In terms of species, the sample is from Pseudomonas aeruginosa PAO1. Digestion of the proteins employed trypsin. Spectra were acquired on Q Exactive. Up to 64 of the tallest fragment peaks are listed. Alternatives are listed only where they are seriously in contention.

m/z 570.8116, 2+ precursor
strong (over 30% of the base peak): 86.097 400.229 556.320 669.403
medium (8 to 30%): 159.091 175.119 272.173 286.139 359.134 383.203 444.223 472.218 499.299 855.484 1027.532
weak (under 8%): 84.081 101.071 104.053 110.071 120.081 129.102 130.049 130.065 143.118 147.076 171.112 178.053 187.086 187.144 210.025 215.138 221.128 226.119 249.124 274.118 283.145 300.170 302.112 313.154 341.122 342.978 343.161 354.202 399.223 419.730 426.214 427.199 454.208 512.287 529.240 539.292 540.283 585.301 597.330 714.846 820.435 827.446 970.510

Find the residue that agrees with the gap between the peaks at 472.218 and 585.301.
Spacing 113.083 -> leucine or isoleucine (L/I), residue mass 113.084.

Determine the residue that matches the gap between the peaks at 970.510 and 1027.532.
It works out to 57.022, which fits glycine (G) (residue mass 57.021).

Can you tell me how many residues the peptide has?
10 residues in total.

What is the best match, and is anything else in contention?
LGDWLGVPQR [0.99]

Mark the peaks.
  86.10 L/I immonium
  101.07 Q immonium
  143.12 a2
  159.09 W immonium
  171.11 b2
  175.12 y1
  226.12 int(PQ)
  272.17 int(WL-CO)
  274.12 int(DW-CO)
  286.14 b3
  300.17 int(WL)
  302.11 int(DW)
  359.13 int(GDW)
  383.20 y3-NH3
  400.23 y3
  419.73 y7-NH3(2+)
  444.22 a4
  454.21 b4-H2O
  472.22 b4
  499.30 y4
  539.29 y5-NH3
  556.32 y5
  585.30 b5
  669.40 y6
  820.44 b8-H2O
  855.48 y7
  970.51 y8
  1027.53 y9

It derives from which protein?
Heme-transport protein, PhuT (phuT, Q9HV90), residues 129 to 138.

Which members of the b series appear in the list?
b2, b3, b4 and b5.

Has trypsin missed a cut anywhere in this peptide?
There are none.